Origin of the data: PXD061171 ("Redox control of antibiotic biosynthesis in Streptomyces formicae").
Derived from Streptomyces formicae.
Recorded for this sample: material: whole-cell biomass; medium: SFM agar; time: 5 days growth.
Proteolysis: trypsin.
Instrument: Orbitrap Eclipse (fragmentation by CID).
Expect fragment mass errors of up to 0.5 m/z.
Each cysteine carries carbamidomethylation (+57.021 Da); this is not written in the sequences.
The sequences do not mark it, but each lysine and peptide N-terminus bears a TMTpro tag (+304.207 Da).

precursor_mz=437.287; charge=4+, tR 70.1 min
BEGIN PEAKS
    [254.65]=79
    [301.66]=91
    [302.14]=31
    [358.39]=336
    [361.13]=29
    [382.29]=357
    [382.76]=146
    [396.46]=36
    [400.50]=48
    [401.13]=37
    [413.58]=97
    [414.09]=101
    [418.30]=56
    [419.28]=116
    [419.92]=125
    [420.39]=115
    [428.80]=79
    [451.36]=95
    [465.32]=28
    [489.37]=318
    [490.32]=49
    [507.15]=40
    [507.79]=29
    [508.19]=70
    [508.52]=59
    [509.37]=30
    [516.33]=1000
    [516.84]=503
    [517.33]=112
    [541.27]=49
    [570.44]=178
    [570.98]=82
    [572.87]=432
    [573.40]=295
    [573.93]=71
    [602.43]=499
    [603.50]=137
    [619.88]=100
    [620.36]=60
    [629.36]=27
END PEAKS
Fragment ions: y1 +K 451.36; y7++ 516.33; y8++ +I 572.87; y8+++ 382.29; b1 +I 418.30; b2 +A 489.37; b3 +L 602.43; b8++ 570.44; b9++ +V 619.88; b3 M+1 603.50
Candidates, best first: {"IALIGRPNVGK": "99%"}
Calculated monoisotopic mass: 1745.1173 Da | Bond coverage: 7 of 10 | Organism: Streptomyces formicae | Precursor neutral mass: 1745.119 Da